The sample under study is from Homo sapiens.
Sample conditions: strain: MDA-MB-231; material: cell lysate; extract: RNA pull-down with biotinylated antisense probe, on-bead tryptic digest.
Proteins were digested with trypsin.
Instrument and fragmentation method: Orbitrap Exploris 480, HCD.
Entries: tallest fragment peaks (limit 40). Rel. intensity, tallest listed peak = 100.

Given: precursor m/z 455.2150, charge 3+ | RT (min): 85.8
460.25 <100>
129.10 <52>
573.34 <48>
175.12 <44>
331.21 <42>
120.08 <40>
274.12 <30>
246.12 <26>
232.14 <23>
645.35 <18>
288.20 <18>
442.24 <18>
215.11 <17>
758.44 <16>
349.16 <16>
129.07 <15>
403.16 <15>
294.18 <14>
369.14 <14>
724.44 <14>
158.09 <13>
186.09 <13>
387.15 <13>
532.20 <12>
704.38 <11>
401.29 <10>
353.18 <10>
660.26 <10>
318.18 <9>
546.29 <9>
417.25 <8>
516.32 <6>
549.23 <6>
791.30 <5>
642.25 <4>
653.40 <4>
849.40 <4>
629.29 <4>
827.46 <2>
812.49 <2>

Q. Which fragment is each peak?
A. 460.25: y4, 573.34: y5, 175.12: y1, 331.21: y3, 274.12: b2, 246.12: a2, 232.14: y2, 442.24: y4-H2O, 215.11: y2-NH3, 403.16: b3, 369.14: internal EEQ-H2O, 158.09: y1-NH3, 387.15: internal EEQ, 532.20: b4, 704.38: y6, 660.26: b5, 791.30: b6, 642.25: b5-H2O

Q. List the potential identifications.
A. SWEEQMIEVGR 0.99

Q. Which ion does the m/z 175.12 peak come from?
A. For m/z 175.12, the assignment is y1: the last residue (R), charge 1+.

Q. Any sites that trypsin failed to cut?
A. It has none.

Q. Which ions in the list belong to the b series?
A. b2, b3, b4, b5 and b6.

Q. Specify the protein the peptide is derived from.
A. Transcription factor A, mitochondrial (TFAM, Q00059), residues 217 to 227.